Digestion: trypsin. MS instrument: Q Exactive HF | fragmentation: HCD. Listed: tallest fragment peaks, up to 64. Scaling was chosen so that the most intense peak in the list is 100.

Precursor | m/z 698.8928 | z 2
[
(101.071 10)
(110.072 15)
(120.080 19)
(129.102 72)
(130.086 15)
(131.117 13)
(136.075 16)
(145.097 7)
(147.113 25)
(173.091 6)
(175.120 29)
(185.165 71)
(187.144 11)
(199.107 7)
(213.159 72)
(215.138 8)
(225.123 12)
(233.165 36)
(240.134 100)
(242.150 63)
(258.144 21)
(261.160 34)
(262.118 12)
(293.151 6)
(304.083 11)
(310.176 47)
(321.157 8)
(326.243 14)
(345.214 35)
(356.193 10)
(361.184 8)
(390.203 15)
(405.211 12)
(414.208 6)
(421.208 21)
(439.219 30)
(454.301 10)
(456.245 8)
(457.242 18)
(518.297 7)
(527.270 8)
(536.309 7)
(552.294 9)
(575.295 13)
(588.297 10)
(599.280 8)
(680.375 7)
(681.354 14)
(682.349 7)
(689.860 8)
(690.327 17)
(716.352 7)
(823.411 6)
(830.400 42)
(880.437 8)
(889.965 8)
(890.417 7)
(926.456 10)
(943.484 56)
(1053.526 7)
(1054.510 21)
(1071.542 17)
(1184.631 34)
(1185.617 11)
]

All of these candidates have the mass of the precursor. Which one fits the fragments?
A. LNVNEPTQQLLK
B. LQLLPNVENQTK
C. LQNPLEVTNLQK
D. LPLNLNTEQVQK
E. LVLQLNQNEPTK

Pick E, LVLQLNQNEPTK.

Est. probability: 99%
Marked peaks: 213.16 = b(2), 129.10 = y(1)-H2O, 185.17 = a(2), 943.48 = y(8), 830.40 = y(7), 345.21 = y(3), 1184.63 = y(10), 147.11 = y(1), 1054.51 = y(9)-NH3, 1071.54 = y(9), 130.09 = y(1)-NH3, 326.24 = b(3), 454.30 = b(4), 101.07 = Imm-Q, 588.30 = y(5), 926.46 = y(8)-NH3, 356.19 = int QLN, 456.25 = y(4)-H2O, 527.27 = y(9)-H2O++, 716.35 = y(6), 1053.53 = y(9)-H2O